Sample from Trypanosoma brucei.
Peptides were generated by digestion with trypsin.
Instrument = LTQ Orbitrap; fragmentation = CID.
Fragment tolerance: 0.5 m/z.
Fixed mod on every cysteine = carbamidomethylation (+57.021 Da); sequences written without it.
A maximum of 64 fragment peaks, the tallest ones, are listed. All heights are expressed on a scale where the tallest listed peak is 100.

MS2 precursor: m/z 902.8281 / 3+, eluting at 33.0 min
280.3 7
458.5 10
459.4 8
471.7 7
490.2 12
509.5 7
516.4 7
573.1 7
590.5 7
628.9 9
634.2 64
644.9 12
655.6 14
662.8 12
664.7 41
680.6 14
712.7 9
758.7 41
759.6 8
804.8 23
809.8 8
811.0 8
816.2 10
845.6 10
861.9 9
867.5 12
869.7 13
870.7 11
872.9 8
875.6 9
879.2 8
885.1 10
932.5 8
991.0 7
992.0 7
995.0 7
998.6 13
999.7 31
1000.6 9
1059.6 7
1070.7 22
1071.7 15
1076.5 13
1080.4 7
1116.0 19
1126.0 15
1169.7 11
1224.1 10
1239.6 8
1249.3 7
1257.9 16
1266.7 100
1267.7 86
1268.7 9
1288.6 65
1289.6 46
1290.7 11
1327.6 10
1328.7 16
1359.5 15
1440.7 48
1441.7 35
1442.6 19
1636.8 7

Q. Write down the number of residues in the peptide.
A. 25 amino acid residues.

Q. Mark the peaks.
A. y4 458.5 | y7 +GKD 758.7 | y9 +LQ 999.7 | y10 +A 1070.7 | y11 +V 1169.7 | y12^2 +P 634.2 | b4 490.2 | b9 998.6 | b11^2 +EE 628.9 | b12 +A 1327.6 | b12^2 664.7 | b13 +I 1440.7 | b15 +PV 1636.8 | y8-17 869.7 | b11-17 1239.6 | b12-18^2 655.6 | b16-18^2 845.6 | b24-18^2 1257.9 | y12 or b24^2 1266.7 | y7 13C 759.6 | y9 13C 1000.6 | y10 13C 1071.7 | b13 13C 1441.7

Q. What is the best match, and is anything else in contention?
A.
1. GFERPSPVQEEAIPVALQGKDVLAR: 0.99

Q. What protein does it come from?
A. Probable eukaryotic initiation factor 4A (Tb10.70.3290, Q38BK1), residues 50 to 74.

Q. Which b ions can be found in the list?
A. b4, b9, b11, b12, b13 and b15.

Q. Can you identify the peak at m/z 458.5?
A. m/z 458.5 corresponds to y4, i.e. the last 4 residues (VLAR), charge 1+.

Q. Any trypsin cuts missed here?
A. The peptide has 1, after K20.